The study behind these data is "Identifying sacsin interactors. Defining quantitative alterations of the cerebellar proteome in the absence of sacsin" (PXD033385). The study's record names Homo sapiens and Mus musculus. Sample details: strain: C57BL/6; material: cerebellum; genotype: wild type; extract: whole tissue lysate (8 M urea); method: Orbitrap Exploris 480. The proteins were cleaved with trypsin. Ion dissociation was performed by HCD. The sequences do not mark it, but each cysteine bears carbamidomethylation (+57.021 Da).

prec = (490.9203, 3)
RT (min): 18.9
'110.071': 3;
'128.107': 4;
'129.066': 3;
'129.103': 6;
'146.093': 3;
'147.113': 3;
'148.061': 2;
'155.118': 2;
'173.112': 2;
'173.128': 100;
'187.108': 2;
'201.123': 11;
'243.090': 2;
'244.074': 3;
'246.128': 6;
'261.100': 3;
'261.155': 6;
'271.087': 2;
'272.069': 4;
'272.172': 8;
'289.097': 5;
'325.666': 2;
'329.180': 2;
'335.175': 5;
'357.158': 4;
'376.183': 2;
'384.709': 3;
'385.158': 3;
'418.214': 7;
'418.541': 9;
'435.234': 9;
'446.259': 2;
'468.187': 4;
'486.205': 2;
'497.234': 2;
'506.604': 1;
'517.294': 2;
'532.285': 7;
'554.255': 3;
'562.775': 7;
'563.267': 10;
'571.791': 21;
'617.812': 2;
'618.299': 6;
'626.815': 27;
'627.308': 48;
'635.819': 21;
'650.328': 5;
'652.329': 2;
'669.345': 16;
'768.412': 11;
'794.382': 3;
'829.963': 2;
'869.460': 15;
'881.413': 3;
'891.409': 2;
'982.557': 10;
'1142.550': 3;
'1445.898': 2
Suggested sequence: SIQCLTVHRN[Deamidated]GGK - very high, 98%
Modifications: deamidation on N10
Mass error: -1.2 ppm
Intensity explained: 70%
Bonds covered: 9 of 12
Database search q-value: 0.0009
From protein: WD repeat-containing protein 1 (Wdr1, O88342)
Position in protein: 322-334
Protein's organism: Mus musculus
Observed mass: 1469.739 Da
Order not fixed by the main ion series: S1-I2, C4-L5
Fragment ions:
110.071,Imm-H
129.103,y1-H2O+
147.113,y1+
173.128,a2+
187.108,y2-NH3+
201.123,b2+
261.100,internal QC-CO
261.155,y3+
289.097,internal QC
329.180,b3+
335.175,y6++
376.183,y4+
384.709,y7++
435.234,y8++
532.285,y5+
571.791,y10++
626.815,y11-H2O++
627.308,y11-NH3++
635.819,y11++
669.345,y6+
768.412,y7+
869.460,y8+